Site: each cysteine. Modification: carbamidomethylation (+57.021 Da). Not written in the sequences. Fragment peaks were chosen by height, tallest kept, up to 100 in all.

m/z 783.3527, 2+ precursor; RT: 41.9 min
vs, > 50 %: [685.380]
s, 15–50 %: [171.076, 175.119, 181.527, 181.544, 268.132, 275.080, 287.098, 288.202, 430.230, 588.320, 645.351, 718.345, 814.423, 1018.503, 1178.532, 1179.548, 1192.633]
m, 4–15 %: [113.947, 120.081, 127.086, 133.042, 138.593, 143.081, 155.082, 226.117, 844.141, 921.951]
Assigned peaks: [(175.119, "y1 +R"), (288.202, "y2 +I"), (588.320, "y4 +YH"), (685.380, "y5 +P"), (814.423, "y6 +E"), (1018.503, "y8 +GF"), (1178.532, "y9 +C"), (275.080, "GGC internal"), (120.081, "imm. F"), (133.042, "imm. C(cam)")]
ID: IGGCCGFEPYHIR
Probability correct: 99%
Could also be: none
Modifications: only the fixed ones
Matched intensity: 48%
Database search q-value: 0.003
Neutral mass: 1564.691 Da

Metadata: In terms of species, the sample is from Mus musculus. Experimental condition: material: liver extracellular matrix scaffold; genotype: wild type (Mfap2+/+ littermate); treatment: carbon tetrachloride (CCl4) injection; time: 8 weeks of CCl4; extract: decellularized insoluble matrix, in-solution digest. Proteins were digested with trypsin. Recorded with HCD fragmentation (instrument: LTQ Orbitrap Elite).